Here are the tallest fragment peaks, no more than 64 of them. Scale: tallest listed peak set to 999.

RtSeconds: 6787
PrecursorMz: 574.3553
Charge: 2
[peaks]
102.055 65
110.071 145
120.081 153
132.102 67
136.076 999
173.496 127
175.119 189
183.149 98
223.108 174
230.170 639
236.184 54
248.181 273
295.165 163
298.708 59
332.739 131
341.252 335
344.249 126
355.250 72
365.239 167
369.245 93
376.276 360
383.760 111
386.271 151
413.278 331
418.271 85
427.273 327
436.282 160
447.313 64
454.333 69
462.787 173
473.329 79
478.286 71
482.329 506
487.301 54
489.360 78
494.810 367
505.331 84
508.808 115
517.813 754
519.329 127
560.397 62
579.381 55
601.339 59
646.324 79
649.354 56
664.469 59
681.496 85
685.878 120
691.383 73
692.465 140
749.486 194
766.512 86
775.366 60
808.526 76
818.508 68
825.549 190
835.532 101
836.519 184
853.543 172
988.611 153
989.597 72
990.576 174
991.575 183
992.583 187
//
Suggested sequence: (tmt)-RLPIGSYI
Reliability: 0.99
Modified residues: a TMT 6/10/11-plex tag on the N-terminus
Chemical formula: C51[13C]4H91N12[15N]O13
Calculated monoisotopic mass: 1146.6964 Da
Error: -0.3 ppm
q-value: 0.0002
From protein: Mimecan (OGN, A0A8D0X3E2)
Protein positions: 291-298
Taxon: Sus scrofa
Measured neutral mass: 1146.696 Da
Order not shown by the fragments: P3-I4
Annotated peaks: y1 (132.102); Y immonium (136.076); cleaved tag (230.170); y2 (295.165); b4++ (355.250); b5++ (383.760); b1 (386.271); b6-H2O++ (418.271); b6++ (427.273); b2-NH3 (482.329); b7++ (508.808); b3-NH3 (579.381); y6 (649.354); b4-NH3 (692.465); b5-NH3 (749.486); b5 (766.512); a6 (825.549); b6-H2O (835.532); b6-NH3 (836.519); b6 (853.543)

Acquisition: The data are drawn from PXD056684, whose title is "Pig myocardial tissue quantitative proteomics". The sample originates from Sus scrofa domesticus. Experimental condition: strain: Large White; material: myocardial tissue. The proteins underwent trypsin digestion. MS instrument: Orbitrap Fusion | fragmentation: HCD.